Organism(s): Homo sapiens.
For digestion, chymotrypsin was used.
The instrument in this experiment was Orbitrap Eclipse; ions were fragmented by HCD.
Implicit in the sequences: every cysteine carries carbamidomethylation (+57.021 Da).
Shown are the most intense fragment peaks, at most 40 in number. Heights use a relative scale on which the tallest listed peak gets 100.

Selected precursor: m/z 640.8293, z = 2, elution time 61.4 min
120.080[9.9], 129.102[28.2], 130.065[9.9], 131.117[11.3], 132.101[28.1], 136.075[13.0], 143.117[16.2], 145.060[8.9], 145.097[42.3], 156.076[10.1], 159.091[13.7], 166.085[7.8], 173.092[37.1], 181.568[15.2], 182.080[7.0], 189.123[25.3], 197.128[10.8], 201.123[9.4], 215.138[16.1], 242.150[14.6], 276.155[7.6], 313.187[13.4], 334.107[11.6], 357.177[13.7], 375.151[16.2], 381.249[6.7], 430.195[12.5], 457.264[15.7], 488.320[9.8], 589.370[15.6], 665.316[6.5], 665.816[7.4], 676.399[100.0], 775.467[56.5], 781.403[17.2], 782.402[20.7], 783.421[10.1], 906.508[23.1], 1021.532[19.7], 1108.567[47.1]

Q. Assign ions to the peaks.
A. y(1) 132.10 | a(2) 145.10 | b(2) 173.09 | internal-SDM 334.11 | b(4) 375.15 | y(4) 488.32 | y(5) 589.37 | y(6) 676.40 | y(7) 775.47 | y(8) 906.51 | y(9) 1021.53 | y(10) 1108.57

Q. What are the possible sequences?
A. TASDMVSTSRIL
Assignment confidence: 0.99